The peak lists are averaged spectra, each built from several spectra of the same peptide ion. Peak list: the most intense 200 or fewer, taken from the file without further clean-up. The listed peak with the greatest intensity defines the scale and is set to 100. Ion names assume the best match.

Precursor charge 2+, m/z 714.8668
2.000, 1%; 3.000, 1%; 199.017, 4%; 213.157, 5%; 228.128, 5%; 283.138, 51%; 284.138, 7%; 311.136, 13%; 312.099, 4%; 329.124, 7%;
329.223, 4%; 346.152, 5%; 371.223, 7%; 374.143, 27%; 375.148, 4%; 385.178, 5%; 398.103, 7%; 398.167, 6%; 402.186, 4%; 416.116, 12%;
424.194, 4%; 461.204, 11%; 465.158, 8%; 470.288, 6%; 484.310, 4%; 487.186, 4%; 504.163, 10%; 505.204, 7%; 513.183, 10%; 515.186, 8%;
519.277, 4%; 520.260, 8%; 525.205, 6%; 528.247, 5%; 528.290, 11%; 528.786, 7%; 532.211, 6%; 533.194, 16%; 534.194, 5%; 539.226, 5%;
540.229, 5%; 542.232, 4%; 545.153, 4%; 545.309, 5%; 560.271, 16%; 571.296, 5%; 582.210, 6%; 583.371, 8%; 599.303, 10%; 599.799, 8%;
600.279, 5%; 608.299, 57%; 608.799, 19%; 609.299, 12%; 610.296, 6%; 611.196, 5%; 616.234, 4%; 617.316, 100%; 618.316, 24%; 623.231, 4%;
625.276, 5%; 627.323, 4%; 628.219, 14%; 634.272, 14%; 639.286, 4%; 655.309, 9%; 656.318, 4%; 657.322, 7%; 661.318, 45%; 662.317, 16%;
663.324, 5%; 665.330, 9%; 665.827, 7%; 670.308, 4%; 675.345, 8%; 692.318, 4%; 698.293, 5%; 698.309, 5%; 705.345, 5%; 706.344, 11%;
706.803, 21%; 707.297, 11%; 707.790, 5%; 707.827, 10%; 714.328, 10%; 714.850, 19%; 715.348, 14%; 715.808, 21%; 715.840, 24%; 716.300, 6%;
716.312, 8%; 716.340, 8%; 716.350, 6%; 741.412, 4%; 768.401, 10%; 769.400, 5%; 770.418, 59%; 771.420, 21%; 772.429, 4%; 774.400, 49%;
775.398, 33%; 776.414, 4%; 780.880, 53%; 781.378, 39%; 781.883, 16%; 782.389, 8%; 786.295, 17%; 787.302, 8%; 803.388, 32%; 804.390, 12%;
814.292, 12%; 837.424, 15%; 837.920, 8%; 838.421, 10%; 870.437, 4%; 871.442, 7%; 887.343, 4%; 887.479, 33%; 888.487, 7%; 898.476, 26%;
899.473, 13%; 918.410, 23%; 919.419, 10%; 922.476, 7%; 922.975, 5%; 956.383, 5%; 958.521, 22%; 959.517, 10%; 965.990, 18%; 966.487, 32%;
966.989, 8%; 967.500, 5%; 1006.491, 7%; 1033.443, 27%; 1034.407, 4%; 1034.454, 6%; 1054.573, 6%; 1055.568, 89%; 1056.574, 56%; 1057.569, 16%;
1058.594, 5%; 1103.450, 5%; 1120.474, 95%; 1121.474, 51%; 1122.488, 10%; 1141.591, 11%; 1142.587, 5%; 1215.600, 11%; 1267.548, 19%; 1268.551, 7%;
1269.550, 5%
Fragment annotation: [(329.124, "internal C[Carbamidomethyl]PA"), (346.152, "a3"), (374.143, "b3"), (375.148, "b3 iso1"), (461.204, "y4"), (519.277, "y10-H2O^2+"), (525.205, "b5-NH3"), (528.290, "y10^2+"), (528.786, "y10^2+ iso1"), (542.232, "b5"), (560.271, "y5"), (599.303, "y11-H2O^2+"), (599.799, "y11-H2O^2+ iso1"), (608.299, "y11^2+"), (608.799, "y11^2+ iso1"), (609.299, "y11^2+ iso2"), (627.323, "a6"), (655.309, "b6"), (656.318, "b6 iso1"), (661.318, "y6"), (662.317, "y6 iso1"), (663.324, "y6 iso2"), (665.330, "y12^2+"), (665.827, "y12^2+ iso1"), (706.344, "precursor-NH3^2+"), (714.850, "precursor^2+"), (715.348, "precursor^2+ iso1"), (715.840, "precursor^2+ iso2"), (716.340, "precursor^2+ iso3"), (768.401, "b7"), (769.400, "b7 iso1"), (774.400, "y7"), (775.398, "y7 iso1"), (776.414, "y7 iso2"), (887.479, "y8"), (888.487, "y8 iso1"), (958.521, "y9"), (959.517, "y9 iso1"), (1055.568, "y10"), (1056.574, "y10 iso1"), (1057.569, "y10 iso2"), (1215.600, "y11")]
Sequence: VNC[Carbamidomethyl]PALLTVNDGR (99%)
Formula: C59H101N19O20S

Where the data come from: Organism(s): Zea mays. Fragmentation type: CID.